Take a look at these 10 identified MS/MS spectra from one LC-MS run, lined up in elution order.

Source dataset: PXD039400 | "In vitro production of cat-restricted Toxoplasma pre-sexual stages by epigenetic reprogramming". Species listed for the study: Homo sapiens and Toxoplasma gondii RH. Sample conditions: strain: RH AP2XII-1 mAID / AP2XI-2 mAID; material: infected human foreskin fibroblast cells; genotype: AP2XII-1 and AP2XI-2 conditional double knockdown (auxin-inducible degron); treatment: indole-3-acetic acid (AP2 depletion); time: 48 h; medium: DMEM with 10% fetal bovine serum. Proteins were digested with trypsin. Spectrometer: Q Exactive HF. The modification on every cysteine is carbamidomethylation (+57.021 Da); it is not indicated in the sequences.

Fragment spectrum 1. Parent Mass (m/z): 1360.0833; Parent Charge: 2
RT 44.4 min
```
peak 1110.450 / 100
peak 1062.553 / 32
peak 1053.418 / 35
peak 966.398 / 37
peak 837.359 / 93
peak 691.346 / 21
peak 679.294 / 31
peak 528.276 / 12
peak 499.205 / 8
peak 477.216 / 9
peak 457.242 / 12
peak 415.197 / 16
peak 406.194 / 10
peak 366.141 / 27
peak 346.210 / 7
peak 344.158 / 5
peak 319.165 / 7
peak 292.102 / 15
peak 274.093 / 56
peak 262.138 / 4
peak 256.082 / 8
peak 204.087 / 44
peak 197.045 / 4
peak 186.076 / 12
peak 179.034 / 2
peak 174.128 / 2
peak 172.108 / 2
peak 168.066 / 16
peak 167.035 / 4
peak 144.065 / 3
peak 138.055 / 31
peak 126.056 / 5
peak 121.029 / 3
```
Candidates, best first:
1. ISQQAYNQAGSTDSSAGSEGTGSESGDK 0.90
Calculated mass: 2718.1489 Da | Species: Toxoplasma gondii
Assigned peaks:
y2 262.138
y3 319.165
SQQ internal 344.158
y4 406.194
b4 457.242
b5 528.276
y7 679.294
b6 691.346
y9 837.359
y10 966.398
y11 1053.418
y12 1110.450

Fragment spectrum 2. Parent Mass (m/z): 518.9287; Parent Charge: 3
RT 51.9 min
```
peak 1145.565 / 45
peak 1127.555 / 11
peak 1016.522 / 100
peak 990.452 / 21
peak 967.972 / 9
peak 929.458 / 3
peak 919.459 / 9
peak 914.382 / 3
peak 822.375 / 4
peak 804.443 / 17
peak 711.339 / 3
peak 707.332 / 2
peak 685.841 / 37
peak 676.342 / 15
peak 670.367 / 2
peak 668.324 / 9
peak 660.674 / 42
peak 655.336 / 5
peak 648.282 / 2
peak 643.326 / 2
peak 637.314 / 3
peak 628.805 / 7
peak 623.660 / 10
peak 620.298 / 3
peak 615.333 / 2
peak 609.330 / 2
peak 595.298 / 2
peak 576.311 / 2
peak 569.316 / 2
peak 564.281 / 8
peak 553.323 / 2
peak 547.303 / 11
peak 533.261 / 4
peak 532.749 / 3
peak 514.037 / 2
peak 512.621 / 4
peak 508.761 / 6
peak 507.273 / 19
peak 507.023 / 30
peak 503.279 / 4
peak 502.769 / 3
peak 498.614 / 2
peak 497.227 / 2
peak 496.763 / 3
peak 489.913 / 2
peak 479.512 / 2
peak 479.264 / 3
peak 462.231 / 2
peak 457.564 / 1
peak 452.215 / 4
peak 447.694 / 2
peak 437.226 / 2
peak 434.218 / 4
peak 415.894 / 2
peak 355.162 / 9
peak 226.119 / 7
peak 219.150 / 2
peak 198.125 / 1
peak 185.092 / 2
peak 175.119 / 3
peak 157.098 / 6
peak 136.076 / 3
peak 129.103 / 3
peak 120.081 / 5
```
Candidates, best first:
1. SPPQEPDKELQMR 0.90
Calculated mass: 1553.7508 Da
Assigned peaks:
a2 157.098
y1 175.119
b2 185.092
PQ-CO internal 198.125
PQ internal 226.119
PQE internal 355.162
y3 434.218
PPQE internal 452.215
y11+++ 457.564
y12+++ 489.913
y8++ 508.761
y4 547.303
y9-H2O++ 564.281
y10-NH3++ 628.805
y10++ 637.314
y5 676.342
y11++ 685.841
y6 804.443
y7 919.459
b9-H2O 990.452
y8 1016.522
y9-H2O 1127.555
y9 1145.565

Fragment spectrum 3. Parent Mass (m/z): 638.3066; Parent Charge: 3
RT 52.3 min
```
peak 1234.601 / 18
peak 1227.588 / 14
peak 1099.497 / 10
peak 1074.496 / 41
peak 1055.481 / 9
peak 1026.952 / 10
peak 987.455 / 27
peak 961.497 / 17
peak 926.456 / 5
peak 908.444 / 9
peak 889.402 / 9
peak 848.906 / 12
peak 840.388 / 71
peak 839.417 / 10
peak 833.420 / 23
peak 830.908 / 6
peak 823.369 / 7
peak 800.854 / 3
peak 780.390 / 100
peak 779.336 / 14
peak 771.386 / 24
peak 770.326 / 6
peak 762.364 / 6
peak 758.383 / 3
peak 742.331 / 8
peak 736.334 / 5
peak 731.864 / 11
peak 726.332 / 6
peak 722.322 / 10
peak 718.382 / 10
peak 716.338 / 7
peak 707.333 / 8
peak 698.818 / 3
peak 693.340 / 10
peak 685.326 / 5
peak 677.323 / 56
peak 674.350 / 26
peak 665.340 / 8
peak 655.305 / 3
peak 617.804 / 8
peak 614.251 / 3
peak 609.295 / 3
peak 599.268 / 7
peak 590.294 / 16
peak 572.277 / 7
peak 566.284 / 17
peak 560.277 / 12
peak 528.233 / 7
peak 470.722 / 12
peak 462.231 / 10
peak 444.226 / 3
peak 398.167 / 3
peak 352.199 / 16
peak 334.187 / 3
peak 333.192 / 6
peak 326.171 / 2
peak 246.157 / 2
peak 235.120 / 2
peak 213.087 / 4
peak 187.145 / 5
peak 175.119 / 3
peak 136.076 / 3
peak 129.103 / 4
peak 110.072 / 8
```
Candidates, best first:
1. LAKPGENESFYSQSEAR 0.99
Calculated mass: 1911.8963 Da | Species: Toxoplasma gondii
Assigned peaks:
imm Y 136.076
y1 175.119
y2 246.157
PGEN internal 398.167
y4-H2O 444.226
y4 462.231
y5-H2O 572.277
y5 590.294
y6 677.323
b13++ 726.332
y14++ 800.854
y7-NH3 823.369
b8 839.417
y7 840.388
b9-H2O 908.444
b9 926.456
y8 987.455
y9 1074.496

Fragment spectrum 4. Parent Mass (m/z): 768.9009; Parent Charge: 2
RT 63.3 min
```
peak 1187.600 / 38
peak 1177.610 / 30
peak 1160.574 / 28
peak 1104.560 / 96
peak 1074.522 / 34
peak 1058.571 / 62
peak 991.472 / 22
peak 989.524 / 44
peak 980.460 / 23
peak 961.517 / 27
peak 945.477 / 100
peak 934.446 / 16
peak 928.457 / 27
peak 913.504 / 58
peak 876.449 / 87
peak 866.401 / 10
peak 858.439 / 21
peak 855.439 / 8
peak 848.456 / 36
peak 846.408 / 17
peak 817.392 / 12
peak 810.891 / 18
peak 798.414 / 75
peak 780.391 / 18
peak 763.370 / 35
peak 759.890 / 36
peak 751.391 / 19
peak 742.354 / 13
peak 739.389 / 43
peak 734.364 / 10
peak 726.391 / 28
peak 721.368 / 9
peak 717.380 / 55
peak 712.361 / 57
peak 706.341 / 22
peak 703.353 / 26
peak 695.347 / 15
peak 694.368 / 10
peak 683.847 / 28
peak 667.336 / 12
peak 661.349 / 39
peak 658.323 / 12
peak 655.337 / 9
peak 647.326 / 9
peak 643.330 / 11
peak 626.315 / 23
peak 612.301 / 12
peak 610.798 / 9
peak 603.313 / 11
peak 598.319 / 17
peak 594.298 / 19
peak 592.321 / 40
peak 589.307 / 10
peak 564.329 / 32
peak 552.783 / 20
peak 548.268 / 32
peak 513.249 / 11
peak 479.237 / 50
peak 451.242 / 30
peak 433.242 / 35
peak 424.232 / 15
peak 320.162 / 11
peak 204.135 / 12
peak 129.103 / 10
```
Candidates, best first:
1. IGGGGHLFHLDTQGK 0.99
Calculated mass: 1535.7845 Da | Species: Toxoplasma gondii
Assigned peaks:
y1-H2O 129.103
y2 204.135
y4 433.242
a6 451.242
b6 479.237
FHLD internal 513.249
y5 548.268
b11++ 552.783
a7 564.329
y10-H2O++ 589.307
b7 592.321
b12-H2O++ 594.298
y10++ 598.319
b12++ 603.313
y12++ 655.337
y6 661.349
b13++ 667.336
y13++ 683.847
y14-H2O++ 703.353
y14++ 712.361
b8 739.389
precursor-H2O++ 759.890
y7 798.414
a9 848.456
b9-H2O 858.439
b9 876.449
y8-NH3 928.457
y8 945.477
b10 989.524
y9 1058.571
b11 1104.560
y10-H2O 1177.610
b12-H2O 1187.600

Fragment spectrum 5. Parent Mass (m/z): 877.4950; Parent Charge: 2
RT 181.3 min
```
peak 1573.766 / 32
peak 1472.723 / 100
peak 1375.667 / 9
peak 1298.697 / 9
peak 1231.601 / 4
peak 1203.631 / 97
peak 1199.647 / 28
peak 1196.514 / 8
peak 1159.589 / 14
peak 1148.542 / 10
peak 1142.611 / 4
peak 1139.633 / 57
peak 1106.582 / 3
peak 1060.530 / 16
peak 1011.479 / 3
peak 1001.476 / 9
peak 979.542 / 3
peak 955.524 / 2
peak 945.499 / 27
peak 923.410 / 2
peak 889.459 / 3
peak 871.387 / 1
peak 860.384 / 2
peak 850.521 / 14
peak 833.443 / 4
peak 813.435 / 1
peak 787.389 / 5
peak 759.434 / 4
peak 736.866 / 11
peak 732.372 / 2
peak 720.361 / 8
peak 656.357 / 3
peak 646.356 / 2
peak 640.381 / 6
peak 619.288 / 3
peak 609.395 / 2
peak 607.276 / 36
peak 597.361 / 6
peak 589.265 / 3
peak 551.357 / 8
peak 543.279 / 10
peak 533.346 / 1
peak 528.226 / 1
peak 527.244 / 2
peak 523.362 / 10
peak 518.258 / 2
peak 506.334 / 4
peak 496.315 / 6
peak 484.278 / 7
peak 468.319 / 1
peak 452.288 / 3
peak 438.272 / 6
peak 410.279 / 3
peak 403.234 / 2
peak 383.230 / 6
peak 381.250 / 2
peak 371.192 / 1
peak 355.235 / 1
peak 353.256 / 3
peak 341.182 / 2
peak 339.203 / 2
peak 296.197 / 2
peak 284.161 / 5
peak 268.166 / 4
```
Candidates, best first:
1. AVGPLIPSSVIIPTDM[+15.9949]K 0.90
Calculated mass: 1752.9696 Da | Species: Toxoplasma gondii
Assigned peaks:
GPL internal 268.166
PSSV internal 371.192
GPLI internal 381.250
a5 410.279
b5 438.272
PSSVI internal 484.278
a6 523.362
b6-H2O 533.346
y5-CH4SO 543.279
b6 551.357
y5-H2O 589.265
PSSVII internal 597.361
y5 607.276
y6 720.361
y7 833.443
y10 1106.582
y11-CH4SO 1139.633
y11 1203.631
y12-H2O 1298.697
Probably mixed in: SPVVLLSNM[+15.9949]VTPSEVDGELKDEVR/3 at m/z 877.12, with b3 284.161, b4 383.230, y3 403.234, b5 496.315, y4 518.258, b6 609.395, y5 646.356, y6 759.434, y8 945.499, y9 1060.530, y12 1375.667, y13 1472.723, y14 1573.766

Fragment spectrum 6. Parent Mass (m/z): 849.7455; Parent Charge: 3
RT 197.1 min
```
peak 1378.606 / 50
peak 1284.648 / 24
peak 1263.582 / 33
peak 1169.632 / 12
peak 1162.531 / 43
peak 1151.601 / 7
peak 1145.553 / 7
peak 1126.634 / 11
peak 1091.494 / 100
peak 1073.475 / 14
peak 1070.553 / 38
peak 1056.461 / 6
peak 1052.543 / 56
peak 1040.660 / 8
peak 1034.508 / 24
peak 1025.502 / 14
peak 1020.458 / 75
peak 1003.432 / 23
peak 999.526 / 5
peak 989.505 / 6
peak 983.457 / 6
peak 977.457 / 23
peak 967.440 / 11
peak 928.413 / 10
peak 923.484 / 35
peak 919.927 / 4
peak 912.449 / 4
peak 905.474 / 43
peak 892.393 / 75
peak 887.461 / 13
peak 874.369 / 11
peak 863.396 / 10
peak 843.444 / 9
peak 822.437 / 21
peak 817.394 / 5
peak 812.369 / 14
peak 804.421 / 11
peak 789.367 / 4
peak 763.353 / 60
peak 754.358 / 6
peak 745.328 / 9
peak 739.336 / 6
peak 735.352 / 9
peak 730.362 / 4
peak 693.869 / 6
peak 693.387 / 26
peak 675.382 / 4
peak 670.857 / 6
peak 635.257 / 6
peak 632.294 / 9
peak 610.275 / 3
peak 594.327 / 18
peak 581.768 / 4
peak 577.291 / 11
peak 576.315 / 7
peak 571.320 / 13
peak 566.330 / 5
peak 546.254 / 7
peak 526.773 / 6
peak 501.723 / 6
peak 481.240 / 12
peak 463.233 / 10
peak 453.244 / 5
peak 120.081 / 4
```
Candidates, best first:
1. ETLHLVETFVDTAAQEGENCRK 0.99
Calculated mass: 2546.2071 Da | Species: Toxoplasma gondii
Assigned peaks:
imm F 120.081
b8-H2O++ 453.244
b4-H2O 463.233
b4 481.240
y8-H2O++ 501.723
b9-H2O++ 526.773
y9++ 546.254
a5 566.330
b5-H2O 576.315
y4 577.291
y10++ 581.768
b5 594.327
y11++ 632.294
b6-H2O 675.382
b6 693.387
y19+++ 735.352
y13++ 739.336
y6 763.353
b7-H2O 804.421
b7 822.437
y15++ 863.396
y7 892.393
b8-H2O 905.474
b17-H2O++ 912.449
b8 923.484
y17++ 977.457
y8-NH3 1003.432
y8 1020.458
b9-H2O 1052.543
b9 1070.553
y9-H2O 1073.475
y9 1091.494
b10-H2O 1151.601
y10 1162.531
b10 1169.632
y11 1263.582
b11 1284.648
y12 1378.606

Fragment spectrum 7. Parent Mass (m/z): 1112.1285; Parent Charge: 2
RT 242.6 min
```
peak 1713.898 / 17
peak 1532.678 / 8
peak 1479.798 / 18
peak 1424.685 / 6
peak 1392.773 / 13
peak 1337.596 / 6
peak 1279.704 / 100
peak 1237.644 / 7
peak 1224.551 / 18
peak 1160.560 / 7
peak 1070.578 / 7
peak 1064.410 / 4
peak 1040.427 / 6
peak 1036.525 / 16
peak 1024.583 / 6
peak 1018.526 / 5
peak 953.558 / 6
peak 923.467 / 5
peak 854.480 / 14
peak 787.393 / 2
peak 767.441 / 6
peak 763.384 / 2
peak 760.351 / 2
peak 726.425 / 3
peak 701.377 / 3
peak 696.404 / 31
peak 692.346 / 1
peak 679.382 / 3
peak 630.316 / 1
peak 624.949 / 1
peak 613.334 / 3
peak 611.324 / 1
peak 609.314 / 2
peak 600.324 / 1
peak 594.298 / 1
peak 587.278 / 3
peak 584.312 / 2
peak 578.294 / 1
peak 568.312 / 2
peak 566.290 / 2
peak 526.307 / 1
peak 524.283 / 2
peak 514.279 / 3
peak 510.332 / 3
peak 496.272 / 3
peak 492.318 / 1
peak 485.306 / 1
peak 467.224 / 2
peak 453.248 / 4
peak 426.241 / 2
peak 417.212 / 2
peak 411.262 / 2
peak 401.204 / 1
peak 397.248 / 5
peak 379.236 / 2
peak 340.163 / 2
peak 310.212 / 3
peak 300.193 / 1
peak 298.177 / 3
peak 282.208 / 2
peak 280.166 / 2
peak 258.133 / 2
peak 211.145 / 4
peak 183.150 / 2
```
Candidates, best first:
1. LSPLVSFSLPSAAVSAPNQLPK 0.99
Calculated mass: 2222.2311 Da
Assigned peaks:
PL-CO internal 183.150
PL internal 211.145
b3-H2O 280.166
b3 298.177
LVS internal 300.193
PLV internal 310.212
PNQ internal 340.163
SPLV internal 397.248
b4 411.262
PNQL internal 453.248
y4 485.306
b5-H2O 492.318
b5 510.332
y6-NH3 679.382
y6 696.404
b7-H2O 726.425
y7 767.441
y8 854.480
y9 953.558
y10 1024.583
y13 1279.704
y14 1392.773
y15 1479.798
y17 1713.898

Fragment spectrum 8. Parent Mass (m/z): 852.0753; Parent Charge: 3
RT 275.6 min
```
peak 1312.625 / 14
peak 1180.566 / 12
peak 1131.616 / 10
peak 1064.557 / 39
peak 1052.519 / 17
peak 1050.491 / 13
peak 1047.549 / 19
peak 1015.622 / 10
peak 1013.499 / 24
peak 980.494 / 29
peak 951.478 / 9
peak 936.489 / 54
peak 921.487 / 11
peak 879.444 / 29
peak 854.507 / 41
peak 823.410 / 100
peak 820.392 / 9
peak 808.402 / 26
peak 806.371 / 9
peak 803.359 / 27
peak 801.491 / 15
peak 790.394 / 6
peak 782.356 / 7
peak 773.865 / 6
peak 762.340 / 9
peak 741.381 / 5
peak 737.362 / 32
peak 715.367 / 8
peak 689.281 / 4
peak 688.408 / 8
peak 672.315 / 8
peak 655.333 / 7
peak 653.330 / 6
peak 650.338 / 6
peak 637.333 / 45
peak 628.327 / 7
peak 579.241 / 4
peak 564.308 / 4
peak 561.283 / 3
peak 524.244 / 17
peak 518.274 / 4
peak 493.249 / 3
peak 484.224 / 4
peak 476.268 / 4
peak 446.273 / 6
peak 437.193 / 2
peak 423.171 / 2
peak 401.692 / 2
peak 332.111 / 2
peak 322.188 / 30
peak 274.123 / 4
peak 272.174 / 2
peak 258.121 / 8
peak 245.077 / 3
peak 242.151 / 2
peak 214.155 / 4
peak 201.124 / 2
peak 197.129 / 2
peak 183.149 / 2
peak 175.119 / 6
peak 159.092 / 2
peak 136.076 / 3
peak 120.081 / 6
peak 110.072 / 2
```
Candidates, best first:
1. QIFFHM[+15.9949]PLSEDEQLWLSDFR 0.90
Calculated mass: 2553.1998 Da
Assigned peaks:
imm H 110.072
imm F 120.081
imm W 159.092
y1 175.119
LS internal 201.124
a2 214.155
b2 242.151
ED internal 245.077
y2 322.188
SED internal 332.111
b6-H2O++ 401.692
b4-H2O 518.274
y4 524.244
FFHM[+15.9949] internal 579.241
y5 637.333
b5-H2O 655.333
b11-H2O++ 672.315
b6-NH3 803.359
b6 820.392
y6 823.410
y7 936.489
b8-NH3 1013.499
b17-H2O++ 1050.491
y8 1064.557
Probably mixed in: LCYVALDFEQEMATAASSSSLEK/3 at m/z 850.73, with b2 274.123, y6 650.338, y8 808.402, y9 879.444, y10 980.494

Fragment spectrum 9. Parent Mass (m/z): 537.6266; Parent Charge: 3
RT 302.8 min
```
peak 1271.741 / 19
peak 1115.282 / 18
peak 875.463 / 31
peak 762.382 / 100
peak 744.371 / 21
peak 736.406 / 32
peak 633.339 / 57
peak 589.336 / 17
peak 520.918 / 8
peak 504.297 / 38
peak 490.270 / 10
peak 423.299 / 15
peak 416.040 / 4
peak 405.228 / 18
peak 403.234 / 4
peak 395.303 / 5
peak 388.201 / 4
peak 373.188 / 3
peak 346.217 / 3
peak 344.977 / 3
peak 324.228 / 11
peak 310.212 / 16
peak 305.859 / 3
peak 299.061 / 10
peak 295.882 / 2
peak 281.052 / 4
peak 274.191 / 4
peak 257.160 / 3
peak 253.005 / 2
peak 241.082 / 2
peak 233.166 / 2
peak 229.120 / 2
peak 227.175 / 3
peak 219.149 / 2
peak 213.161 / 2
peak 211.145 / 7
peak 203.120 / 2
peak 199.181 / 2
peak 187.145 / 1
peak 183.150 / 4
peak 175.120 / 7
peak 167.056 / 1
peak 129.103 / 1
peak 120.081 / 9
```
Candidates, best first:
1. DKFVVFLEEVMVR 0.99
Calculated mass: 1609.8538 Da | Species: Toxoplasma gondii
Assigned peaks:
imm F 120.081
y1 175.120
y3++ 203.120
EV internal 229.120
y2-NH3 257.160
y2 274.191
FVV internal 346.217
b3-H2O 373.188
y3-NH3 388.201
y3 405.228
b4 490.270
y4 504.297
b5 589.336
y5 633.339
b6 736.406
y6-H2O 744.371
y6 762.382
y7 875.463

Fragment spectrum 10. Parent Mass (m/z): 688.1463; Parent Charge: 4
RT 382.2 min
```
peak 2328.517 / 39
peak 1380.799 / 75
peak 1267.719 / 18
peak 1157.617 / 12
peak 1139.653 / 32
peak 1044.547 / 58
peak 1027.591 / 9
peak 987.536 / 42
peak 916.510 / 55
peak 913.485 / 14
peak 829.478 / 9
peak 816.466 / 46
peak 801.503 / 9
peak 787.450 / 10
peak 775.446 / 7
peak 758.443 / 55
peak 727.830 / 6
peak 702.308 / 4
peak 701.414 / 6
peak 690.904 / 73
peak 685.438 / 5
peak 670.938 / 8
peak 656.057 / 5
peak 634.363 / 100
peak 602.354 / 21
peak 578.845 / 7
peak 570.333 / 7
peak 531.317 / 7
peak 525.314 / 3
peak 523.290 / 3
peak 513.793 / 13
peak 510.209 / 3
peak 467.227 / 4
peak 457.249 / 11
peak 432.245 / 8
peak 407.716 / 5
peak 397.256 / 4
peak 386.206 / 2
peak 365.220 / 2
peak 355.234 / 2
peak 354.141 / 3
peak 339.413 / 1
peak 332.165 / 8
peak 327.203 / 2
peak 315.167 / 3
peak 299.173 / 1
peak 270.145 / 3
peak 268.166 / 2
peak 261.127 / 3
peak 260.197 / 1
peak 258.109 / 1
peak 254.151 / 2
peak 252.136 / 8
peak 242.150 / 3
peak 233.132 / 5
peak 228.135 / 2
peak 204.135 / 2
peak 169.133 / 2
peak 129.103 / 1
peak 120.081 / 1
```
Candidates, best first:
1. DTHLPLHVLLQLPATLASAGVAVVEGK 0.99
Calculated mass: 2748.5538 Da | Species: Toxoplasma gondii
Assigned peaks:
y1-H2O 129.103
y2 204.135
AGV internal 228.135
LQ internal 242.150
PAT-H2O internal 252.136
PAT internal 270.145
AGVA internal 299.173
y3-H2O 315.167
GVAV internal 327.203
b3 354.141
LLQ internal 355.234
b7++ 407.716
y4 432.245
b8++ 457.249
b4 467.227
b9++ 513.793
y5 531.317
b10++ 570.333
y6 602.354
b11++ 634.363
b12++ 690.904
y7 701.414
y8 758.443
b15-H2O++ 816.466
y9 829.478
b8 913.485
y10 916.510
y11 987.536
b10 1139.653
b11 1267.719
b12 1380.799